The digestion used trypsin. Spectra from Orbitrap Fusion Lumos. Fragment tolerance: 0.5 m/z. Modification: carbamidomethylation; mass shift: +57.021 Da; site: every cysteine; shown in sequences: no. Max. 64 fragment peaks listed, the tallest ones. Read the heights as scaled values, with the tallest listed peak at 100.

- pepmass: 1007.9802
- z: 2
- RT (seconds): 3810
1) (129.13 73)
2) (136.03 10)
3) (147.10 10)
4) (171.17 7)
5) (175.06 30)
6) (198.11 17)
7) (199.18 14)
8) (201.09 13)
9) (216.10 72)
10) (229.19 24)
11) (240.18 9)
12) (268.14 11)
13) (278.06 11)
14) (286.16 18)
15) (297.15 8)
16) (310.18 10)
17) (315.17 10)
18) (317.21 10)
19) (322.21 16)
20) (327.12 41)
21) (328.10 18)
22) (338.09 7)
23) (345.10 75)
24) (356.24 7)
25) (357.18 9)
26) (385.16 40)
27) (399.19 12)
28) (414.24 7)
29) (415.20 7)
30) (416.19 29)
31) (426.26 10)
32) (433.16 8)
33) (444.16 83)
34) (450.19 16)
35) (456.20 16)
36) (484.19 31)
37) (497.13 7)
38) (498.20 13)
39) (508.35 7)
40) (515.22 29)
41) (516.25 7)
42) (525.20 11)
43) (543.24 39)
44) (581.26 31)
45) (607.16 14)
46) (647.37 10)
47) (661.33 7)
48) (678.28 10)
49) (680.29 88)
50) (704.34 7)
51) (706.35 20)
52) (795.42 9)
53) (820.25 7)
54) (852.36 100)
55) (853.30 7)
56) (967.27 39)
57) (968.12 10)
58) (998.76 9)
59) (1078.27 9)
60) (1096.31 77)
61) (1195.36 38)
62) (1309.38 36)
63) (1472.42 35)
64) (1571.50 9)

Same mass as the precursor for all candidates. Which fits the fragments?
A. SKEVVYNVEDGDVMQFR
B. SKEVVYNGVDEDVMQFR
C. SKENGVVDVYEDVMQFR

(A)
The number of matched b and y ions is 21 for A, 16 for B and 10 for C.

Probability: 99%
Peak identities: 136.03 is imm. Y, 175.06 is y1+, 198.11 is b2-H2O+, 216.10 is b2+, 317.21 is a3+, 322.21 is y2+, 327.12 is b3-H2O+, 345.10 is b3+, 416.19 is a4+, 426.26 is b4-H2O+, 433.16 is y3-NH3+, 444.16 is b4+, 450.19 is y3+, 484.19 is y8++, 515.22 is a5+, 525.20 is b5-H2O+, 543.24 is b5+, 581.26 is y4+, 678.28 is a6+, 680.29 is y5+, 706.35 is b6+, 795.42 is y6+, 820.25 is b7+, 852.36 is y7+, 853.30 is y7+ isotope, 967.27 is y8+, 968.12 is y8+ isotope, 998.76 is precursor-H2O++, 1096.31 is y9+, 1195.36 is y10+, 1309.38 is y11+, 1472.42 is y12+, 1571.50 is y13+